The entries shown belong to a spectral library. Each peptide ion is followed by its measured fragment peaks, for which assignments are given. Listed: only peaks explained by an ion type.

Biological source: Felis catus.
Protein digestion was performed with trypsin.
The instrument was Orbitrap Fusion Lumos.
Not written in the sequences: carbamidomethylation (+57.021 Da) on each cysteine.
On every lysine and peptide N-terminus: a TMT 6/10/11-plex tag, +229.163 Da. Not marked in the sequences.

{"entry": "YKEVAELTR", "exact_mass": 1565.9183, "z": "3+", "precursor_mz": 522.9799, "moz": [102.05,112.09,136.08,158.09,175.12,230.17,259.14,276.17,365.24,372.22,375.75,389.25,393.23,440.27,489.81,516.98,525.32,587.85,589.33,589.84,646.39,687.90,688.40,817.44,1178.68], "abundance": [36,29,34,81,398,349,60,26,30,26,49,203,52,304,231,78,296,96,98,999,334,57,142,58,48], "ion": ["imm E","imm R-NH3","imm Y","y1-NH3","y1","intact tag","y2-NH3","y2","a1","y3-NH3","b2(2+)","y3","b1","b3(2+)","b4(2+)","p-H2O(3+)","b5(2+)","y8(2+)","y5","b6(2+)","b7(2+)","b8-H2O(2+)","y6","y7","b6"]}
Confidence in the match: 99%